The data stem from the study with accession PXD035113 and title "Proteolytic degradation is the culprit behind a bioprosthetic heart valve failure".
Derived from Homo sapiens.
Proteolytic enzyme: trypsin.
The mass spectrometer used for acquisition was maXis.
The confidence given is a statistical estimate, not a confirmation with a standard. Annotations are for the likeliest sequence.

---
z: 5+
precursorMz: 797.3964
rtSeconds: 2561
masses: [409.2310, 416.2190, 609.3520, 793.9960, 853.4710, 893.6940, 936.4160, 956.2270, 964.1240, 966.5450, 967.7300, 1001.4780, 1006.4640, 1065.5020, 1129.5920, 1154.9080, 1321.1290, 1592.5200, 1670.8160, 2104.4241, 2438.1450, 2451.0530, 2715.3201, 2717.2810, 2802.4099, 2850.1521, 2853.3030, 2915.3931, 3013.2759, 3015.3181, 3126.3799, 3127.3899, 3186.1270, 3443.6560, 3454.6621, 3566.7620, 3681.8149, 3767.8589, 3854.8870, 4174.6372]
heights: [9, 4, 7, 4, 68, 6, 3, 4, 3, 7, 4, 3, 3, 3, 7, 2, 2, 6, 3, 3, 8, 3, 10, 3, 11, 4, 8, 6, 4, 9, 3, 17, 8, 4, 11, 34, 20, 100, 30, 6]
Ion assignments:
y_3	409.2310
y_5	609.3520
y_7	853.4710
y_8	966.5450
y_27	3454.6621
y_30	3767.8589
y_31	3854.8870
b_4	416.2190
b_22	2717.2810
b_24+++	1006.4640
b_28-H2O	3443.6560
precursor-NH3^5	793.9960
Assignment: [Carbamidomethyl]-ASSIIDELFQDRFFTREPQDTYHYLPFSLPHR, probability 25%